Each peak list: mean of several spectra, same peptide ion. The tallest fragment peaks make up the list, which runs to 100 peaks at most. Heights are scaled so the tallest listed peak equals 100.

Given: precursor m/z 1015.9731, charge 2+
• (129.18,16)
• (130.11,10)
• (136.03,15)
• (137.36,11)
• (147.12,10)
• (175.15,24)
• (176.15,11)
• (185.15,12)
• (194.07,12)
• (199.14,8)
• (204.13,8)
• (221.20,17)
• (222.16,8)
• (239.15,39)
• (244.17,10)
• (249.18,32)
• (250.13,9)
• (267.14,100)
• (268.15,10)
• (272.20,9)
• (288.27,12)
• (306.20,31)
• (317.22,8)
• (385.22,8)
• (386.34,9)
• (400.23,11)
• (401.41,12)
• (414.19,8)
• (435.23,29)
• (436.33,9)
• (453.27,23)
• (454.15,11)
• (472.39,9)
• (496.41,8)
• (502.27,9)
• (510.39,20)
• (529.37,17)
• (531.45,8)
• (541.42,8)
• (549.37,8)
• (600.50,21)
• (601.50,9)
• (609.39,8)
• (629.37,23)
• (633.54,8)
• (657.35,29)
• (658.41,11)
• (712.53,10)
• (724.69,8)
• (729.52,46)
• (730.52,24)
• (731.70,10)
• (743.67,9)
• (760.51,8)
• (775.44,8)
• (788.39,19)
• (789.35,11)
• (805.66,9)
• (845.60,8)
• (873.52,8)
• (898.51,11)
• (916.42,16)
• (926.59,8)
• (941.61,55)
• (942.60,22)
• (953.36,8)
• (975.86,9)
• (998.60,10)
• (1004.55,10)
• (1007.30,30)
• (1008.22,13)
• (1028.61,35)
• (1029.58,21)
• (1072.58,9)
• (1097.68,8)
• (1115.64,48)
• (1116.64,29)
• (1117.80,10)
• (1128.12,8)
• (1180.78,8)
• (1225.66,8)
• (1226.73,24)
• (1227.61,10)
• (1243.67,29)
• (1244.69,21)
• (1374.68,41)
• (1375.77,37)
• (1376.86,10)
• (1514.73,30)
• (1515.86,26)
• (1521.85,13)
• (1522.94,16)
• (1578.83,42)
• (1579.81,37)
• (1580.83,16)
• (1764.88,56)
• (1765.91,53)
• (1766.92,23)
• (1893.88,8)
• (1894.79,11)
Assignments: y(1) (175.15) | a(2) (239.15) | b(2)-H2O (249.18) | b(2) (267.14) | y(2) (288.27) | y(3) (401.41) | b(3)-H2O (435.23) | b(3)-H2O M+1 (436.33) | b(3) (453.27) | b(8)++ (502.27) | b(4) (510.39) | y(4) (529.37) | y(10)-H2O++ (549.37) | y(5) (600.50) | y(5) M+1 (601.50) | a(5) (629.37) | b(5) (657.35) | b(5) M+1 (658.41) | y(6)-NH3 (712.53) | y(6) (729.52) | y(6) M+1 (730.52) | a(6) (760.51) | b(6) (788.39) | b(6) M+1 (789.35) | b(7)-H2O (898.51) | b(7) (916.42) | y(8) (941.61) | y(8) M+1 (942.60) | precursor-H2O++ (1007.30) | y(9) (1028.61) | y(9) M+1 (1029.58) | b(9)-H2O (1072.58) | y(10)-H2O (1097.68) | y(10) (1115.64) | y(10) M+1 (1116.64) | y(11)-H2O (1225.66) | y(11) (1243.67) | y(11) M+1 (1244.69) | y(12) (1374.68) | y(12) M+1 (1375.77) | y(13) (1521.85) | y(14) (1578.83) | y(14) M+1 (1579.81) | y(15) (1764.88) | y(15) M+1 (1765.91) | y(16) (1893.88) | y(16) M+1 (1894.79)
Interpretation: HEWGFMQSSPDEAQLLR
Assignment confidence: high, 99%
Mods: none
Molecular formula: C89H131N25O28S
Calculated monoisotopic mass: 2029.9316 Da
Residues the ladder does not order: P10-D11

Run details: The sample originates from Zea mays. Fragmentation technique: HCD. MS2 resolution: low (0.5 m/z tolerance).